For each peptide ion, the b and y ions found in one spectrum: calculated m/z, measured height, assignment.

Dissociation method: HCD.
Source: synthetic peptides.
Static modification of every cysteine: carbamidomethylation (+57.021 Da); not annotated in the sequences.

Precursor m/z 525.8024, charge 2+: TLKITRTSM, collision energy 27
418.74  1.00 (y7^2); 708.37  0.75 (y6); 836.47  0.63 (y7); 595.29  0.39 (y5); 215.14  0.16 (b2);
475.28  0.15 (y8^2); 456.32  0.12 (b4); 451.28  0.07 (b8^2); 494.24  0.07 (y4); 343.23  0.05 (b3);
150.06  0.04 (y1); 237.09  0.03 (y2); 407.76  0.02 (b7^2); 557.37  0.02 (b5)

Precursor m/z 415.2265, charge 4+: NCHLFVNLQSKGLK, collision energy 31
147.11  1.00 (y1); 444.27  0.79 (y8^2); 532.35  0.65 (y5); 660.40  0.61 (y6); 260.20  0.53 (y2);
387.25  0.39 (y7^2); 317.22  0.33 (y3); 773.49  0.26 (y7); 412.14  0.23 (b3); 493.80  0.23 (y9^2);
525.22  0.22 (b4); 672.29  0.15 (b5); 887.53  0.07 (y8); 771.36  0.06 (b6); 445.31  0.05 (y4);
567.34  0.05 (y10^2)

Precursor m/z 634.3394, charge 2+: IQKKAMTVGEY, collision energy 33
182.08  1.00 (y1); 1026.53  0.46 (y9); 242.15  0.44 (b2); 900.53  0.23 (b8); 801.47  0.16 (b7);
898.43  0.15 (y8); 1086.60  0.15 (b10); 700.42  0.15 (b6); 957.55  0.15 (b9); 543.80  0.13 (b10^2);
569.38  0.10 (b5); 368.15  0.09 (y3); 311.12  0.07 (y2)